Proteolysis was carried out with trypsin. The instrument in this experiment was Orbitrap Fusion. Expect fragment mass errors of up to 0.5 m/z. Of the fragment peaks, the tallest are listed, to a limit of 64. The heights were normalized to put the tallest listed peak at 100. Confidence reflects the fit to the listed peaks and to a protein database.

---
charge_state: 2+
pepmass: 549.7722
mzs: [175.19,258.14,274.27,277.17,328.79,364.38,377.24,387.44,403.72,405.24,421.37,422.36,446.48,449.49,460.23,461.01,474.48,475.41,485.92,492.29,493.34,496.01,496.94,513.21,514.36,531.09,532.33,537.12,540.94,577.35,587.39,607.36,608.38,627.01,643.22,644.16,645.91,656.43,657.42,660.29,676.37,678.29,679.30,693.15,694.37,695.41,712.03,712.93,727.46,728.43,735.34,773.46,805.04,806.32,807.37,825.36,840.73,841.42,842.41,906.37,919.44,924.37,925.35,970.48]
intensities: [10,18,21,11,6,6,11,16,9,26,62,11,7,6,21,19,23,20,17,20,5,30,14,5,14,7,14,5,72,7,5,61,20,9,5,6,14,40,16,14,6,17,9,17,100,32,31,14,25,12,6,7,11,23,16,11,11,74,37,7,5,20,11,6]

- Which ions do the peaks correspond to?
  [(175.19, "y1"), (274.27, "y2"), (607.36, "y4"), (694.37, "y5"), (841.42, "y6"), (970.48, "y7"), (485.92, "y7++"), (514.36, "y8++"), (258.14, "b3"), (405.24, "b4"), (492.29, "b5"), (678.29, "b6"), (825.36, "b7"), (924.37, "b8"), (676.37, "y5-H2O"), (660.29, "b6-H2O"), (906.37, "b8-H2O"), (377.24, "a4"), (421.37, "y3 or y6++"), (540.94, "precursor-H2O++"), (493.34, "b5 13C"), (608.38, "y4 13C"), (679.30, "b6 13C"), (695.41, "y5 13C"), (842.41, "y6 13C"), (925.35, "b8 13C")]

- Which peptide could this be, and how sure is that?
  AGEFSWFVR
Reliability: 99%

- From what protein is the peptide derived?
  AB hydrolase-1 domain-containing protein (KP509_31G023700, A0A8T2QWJ7), residues 98 to 106.

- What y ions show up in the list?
  y1, y2, y4, y5, y6, y7 and y8.

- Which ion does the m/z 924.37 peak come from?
  m/z: 924.37 | Ion: b8 | Description: the first 8 residues (AGEFSWFV), charge 1+

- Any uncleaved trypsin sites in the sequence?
  It has none.